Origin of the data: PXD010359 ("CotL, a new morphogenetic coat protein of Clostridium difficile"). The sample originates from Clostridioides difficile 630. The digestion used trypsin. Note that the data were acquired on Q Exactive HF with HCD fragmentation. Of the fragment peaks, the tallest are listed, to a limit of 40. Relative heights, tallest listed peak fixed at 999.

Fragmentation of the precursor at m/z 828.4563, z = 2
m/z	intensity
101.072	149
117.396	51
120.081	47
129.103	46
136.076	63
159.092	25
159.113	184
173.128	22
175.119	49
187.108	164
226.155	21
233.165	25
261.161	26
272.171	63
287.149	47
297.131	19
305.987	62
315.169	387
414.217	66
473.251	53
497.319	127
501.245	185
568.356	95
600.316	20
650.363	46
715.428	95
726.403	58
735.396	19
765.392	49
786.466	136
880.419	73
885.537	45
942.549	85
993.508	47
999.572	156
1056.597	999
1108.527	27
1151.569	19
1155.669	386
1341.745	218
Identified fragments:
ion	m/z
y11	1056.597
b3	315.169
y12	1155.669
y13	1341.745
b4	501.245
a2	159.113
b2	187.108
y10	999.572
imm(Q)	101.072
y7	786.466
y4	497.319
y5	568.356
y6	715.428
y9	942.549
internal-VQW	414.217
y2	272.171
a4	473.251
y1	175.119
imm(F)	120.081
y8	885.537
imm(W)	159.092
internal-PK	226.155
b5	600.316
y14++	735.396
Peptide candidates:
  SVQWVGGGVAFAPKPR (firm)
Formula: C77H118N22O19
Theoretical neutral mass: 1654.8944 Da
Explained intensity: 85%
Cleavages seen: 13 of 15
Protein: Large ribosomal subunit protein uL4 (rplD, Q18CF9)
Order taken from the database: S1-V2, P13-K14